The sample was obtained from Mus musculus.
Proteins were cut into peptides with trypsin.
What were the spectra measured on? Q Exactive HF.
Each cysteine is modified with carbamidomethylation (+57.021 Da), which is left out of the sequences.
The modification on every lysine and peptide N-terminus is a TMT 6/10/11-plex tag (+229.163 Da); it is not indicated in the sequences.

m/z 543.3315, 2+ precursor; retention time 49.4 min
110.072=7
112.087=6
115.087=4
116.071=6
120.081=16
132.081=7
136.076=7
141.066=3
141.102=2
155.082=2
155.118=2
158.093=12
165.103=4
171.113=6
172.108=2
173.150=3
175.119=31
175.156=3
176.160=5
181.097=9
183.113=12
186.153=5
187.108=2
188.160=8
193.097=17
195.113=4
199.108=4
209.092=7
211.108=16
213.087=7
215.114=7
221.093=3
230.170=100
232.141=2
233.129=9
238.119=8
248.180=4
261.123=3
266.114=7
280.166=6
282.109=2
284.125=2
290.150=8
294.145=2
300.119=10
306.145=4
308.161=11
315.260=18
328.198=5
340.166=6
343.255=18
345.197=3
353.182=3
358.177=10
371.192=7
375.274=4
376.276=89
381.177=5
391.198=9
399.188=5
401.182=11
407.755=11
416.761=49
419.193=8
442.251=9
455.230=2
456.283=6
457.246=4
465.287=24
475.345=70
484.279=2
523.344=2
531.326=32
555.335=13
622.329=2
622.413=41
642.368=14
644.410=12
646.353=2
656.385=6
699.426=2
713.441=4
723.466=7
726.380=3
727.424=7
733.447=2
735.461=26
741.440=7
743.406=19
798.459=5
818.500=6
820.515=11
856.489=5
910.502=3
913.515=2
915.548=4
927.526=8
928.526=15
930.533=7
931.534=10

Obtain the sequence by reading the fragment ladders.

Precursor m/z = 543.3315, charge = 2+, neutral mass = 1084.648 Da.

y series, C-terminal end first, starting from the mass of water plus a proton (19.018):
y1 175.119: +156.101 = R
y2 232.141: +57.022 = G
y? 531.326: +299.185 = residues left unassigned
y? 646.353: +115.027 = perhaps D
y? 743.406: +97.053 = P
Gap from the last y ion to MH+: 342.25 = L/I with the terminal +229.16

Start at 1.007 (a proton) and follow the b series from the N-terminus:
b1 343.255: +342.248 = L/I with the terminal +229.16
b3 555.335: +212.080 = tentatively D + P, order unknown
b4 642.368: +87.033 = S
b5 741.440: +99.072 = V
Step from the final b ion to the whole peptide (MH+ - H2O): 326.21 = residues left unassigned

b 741.440 plus y 232.141 differs from the neutral mass plus two protons by 113.08 = L/I

What the steps support is LP[gap 115.027]SVLGR; they leave the rest open. Mass does not tell L from I, so L stands for either.

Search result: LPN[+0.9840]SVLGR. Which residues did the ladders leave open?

N[+0.9840] accounts for the 115.027 gap (calc. 115.027).
Whole peptide: calculated 1084.644 Da, measured 1084.648.

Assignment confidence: 99%
Peak identities: 230.170: intact tag, 531.326: y5, 175.119: y1, 743.406: y7, 315.260: a1, 343.255: b1, 642.368: b4, 555.335: b3, 158.093: y1-NH3, 741.440: b5, 215.114: y2-NH3, 112.087: immonium R-NH3, 328.198: y3-NH3, 713.441: a5, 726.380: y7-NH3, 232.141: y2, 646.353: y6